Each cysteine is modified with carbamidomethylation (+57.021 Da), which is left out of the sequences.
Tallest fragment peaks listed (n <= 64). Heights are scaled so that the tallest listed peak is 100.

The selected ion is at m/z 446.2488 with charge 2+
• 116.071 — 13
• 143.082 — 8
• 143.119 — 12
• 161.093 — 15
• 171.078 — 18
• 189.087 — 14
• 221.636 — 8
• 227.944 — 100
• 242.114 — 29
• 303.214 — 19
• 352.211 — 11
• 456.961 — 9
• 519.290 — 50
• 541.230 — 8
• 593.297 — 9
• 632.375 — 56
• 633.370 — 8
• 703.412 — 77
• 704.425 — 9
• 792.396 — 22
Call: STALSEKR (very high, 99%)
Mods: none | Molecular formula: C36H66N12O14 | Bonds covered: 4 of 7 | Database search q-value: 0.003 | Neutral mass: 890.483 Da | Residues the ladder does not order: S1-T2, S5-E6, K7-R8
Fragment assignments: 703.412 -> y6 | 632.375 -> y5 | 519.290 -> y4 | 242.114 -> b3-H2O | 303.214 -> y2 | 171.078 -> b2-H2O | 161.093 -> a2 | 189.087 -> b2 | 352.211 -> y6++

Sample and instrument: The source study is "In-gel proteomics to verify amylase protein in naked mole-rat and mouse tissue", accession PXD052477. Species listed for the study: Mus musculus and Heterocephalus glaber. Sample details: extract: in-gel tryptic digest. Cleaved with trypsin. Run on Orbitrap Exploris 480, fragmented with HCD.